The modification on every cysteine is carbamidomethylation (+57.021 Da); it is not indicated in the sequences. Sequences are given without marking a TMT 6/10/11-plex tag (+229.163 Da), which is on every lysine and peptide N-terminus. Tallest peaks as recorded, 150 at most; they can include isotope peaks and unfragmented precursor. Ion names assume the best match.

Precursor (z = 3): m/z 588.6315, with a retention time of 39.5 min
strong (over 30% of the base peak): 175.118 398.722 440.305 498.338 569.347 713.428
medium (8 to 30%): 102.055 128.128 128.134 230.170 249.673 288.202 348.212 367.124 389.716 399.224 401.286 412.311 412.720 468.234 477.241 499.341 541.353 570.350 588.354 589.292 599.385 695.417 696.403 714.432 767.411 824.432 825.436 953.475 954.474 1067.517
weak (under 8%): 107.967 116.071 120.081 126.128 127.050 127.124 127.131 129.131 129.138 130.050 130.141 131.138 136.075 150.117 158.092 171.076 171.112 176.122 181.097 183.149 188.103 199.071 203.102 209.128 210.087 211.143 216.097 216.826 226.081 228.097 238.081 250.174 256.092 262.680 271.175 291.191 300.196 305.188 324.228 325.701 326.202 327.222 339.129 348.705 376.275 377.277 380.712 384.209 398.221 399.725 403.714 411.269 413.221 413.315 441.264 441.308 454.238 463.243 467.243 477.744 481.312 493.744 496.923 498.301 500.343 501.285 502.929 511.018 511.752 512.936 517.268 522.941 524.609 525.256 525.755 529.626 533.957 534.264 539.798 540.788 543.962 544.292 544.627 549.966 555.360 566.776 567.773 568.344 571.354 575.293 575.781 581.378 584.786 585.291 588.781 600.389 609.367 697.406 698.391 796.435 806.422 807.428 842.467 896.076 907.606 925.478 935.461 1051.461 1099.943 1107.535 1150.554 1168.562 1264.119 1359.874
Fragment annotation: 175.118 y1, 288.202 y2, 401.286 y3, 498.338 y4, 249.673 y4^2, 599.385 y5, 300.196 y5^2, 713.428 y6, 842.467 y7, 327.222 b1, 440.305 b2, 569.347 b3, 698.391 b4, 158.092 y1-17, 271.175 y2-17, 481.312 y4-17, 581.378 y5-18, 291.191 y5-18^2, 695.417 y6-18, 696.403 y6-17, 348.212 y6-18^2, 348.705 y6-17^2, 767.411 b5-98, 824.432 b6-98, 953.475 b7-98, 1067.517 b8-98, 1168.562 b9-98, 412.311 a2, 541.353 a3, 183.149 internal PL-28, 188.103 internal NT-28, 211.143 internal PL, 216.097 internal NT, 324.228 internal PLL, 102.055 Imm-E, 230.170 whole tag, 126.128 reporter, 127.124 reporter, 127.131 reporter, 128.128 reporter, 128.134 reporter, 129.131 reporter, 129.138 reporter, 130.141 reporter, 131.138 reporter, 176.122 y1 M+1, 250.174 y4^2 M+1, 413.315 a2 M+1, 441.308 b2 M+1, 499.341 y4 M+1, 500.343 y4 M+2, 570.350 b3 M+1, 571.354 b3 M+2, 600.389 y5 M+1, 697.406 y6-17 M+1, 714.432 y6 M+1, 825.436 b6-98 M+1, 954.474 b7-98 M+1
Call: PLEES(ph)GENTPLLR (confident)
Mods: phosphorylation on S5 | Calculated monoisotopic mass: 1762.8705 Da | Precursor error: +1.2 ppm | Intensity explained: 61% | Bond coverage: 11 of 12 | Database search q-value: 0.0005 | Protein match: Major facilitator superfamily domain-containing protein 8 (mfsd8, Q0VA82) | Position in protein: 2-14 | Taxon: Danio rerio | Order taken from the database: S5-G6

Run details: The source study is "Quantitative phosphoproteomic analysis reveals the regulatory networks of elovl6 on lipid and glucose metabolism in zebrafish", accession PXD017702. The sample was sourced from Danio rerio. Experimental condition: material: liver; extract: IMAC phosphopeptide enrichment; tmt mix: wild type and elovl6 knockout livers. The digest was prepared with trypsin. Which instrument and fragmentation? Q Exactive Plus and HCD.